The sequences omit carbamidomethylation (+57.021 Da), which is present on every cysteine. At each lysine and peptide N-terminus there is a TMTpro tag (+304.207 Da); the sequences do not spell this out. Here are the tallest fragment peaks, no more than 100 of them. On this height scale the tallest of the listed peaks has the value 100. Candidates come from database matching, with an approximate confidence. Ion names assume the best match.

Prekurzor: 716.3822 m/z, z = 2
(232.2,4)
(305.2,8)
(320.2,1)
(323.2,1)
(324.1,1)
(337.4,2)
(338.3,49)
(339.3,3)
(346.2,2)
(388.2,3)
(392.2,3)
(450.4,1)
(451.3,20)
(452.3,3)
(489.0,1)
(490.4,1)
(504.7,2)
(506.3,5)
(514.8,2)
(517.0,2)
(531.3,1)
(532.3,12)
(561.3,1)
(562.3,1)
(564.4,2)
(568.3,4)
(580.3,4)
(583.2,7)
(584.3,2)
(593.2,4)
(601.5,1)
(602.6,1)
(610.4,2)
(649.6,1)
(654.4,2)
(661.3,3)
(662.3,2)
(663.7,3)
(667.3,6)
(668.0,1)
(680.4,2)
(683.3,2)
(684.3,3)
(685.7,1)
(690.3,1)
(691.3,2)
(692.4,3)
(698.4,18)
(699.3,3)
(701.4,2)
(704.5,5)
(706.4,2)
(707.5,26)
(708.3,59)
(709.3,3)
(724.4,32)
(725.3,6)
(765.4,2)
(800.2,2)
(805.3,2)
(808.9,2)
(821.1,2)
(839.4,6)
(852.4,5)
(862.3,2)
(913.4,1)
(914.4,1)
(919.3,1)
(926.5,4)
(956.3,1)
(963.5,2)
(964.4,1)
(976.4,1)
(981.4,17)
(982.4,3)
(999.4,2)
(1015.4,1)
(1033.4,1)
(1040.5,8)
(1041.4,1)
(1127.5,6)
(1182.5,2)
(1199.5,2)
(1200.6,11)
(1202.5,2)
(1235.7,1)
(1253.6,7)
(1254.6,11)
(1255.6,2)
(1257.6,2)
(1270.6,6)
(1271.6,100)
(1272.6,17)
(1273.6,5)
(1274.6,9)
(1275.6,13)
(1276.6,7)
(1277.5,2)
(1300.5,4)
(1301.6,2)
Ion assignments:
y1 +K	451.3
y2 +E	580.3
y3 +S	667.3
y4 +G	724.4
y5 +D	839.4
y6 +S	926.5
y7 +N	1040.5
b1 +S	392.2
b2 +N	506.3
b3 +S	593.2
b4 +D	708.3
b6 +GS	852.4
b7 +E	981.4
y4-18	706.4
b4-17	691.3
b7-18	963.5
prec-18^2	707.5
y1 iso1	452.3
b4 iso1	709.3
y4 iso1	725.3
b7 iso1	982.4
y7 iso1	1041.4
ID: SNSDGSEK [high, 99%]
Mods: only the fixed ones | Precursor mass error: +0.0 ppm | Intensity explained: 35% | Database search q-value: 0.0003 | Organism: Homo sapiens | Neutral mass: 1430.750 Da

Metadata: The material is from Homo sapiens. Sample details: strain: HEK293; material: streptavidin pulldown of cell lysate; extract: biotinylated proteins (BASU proximity labelling, streptavidin enrichment); mixed conditions: ZIKV sfRNA-BoxB or control RNA motif, Zika virus or mock infection. Proteins were proteolysed with trypsin. The instrument in this experiment was Q Exactive HF; ions were fragmented by CID. MS2 resolution: low (0.5 m/z tolerance).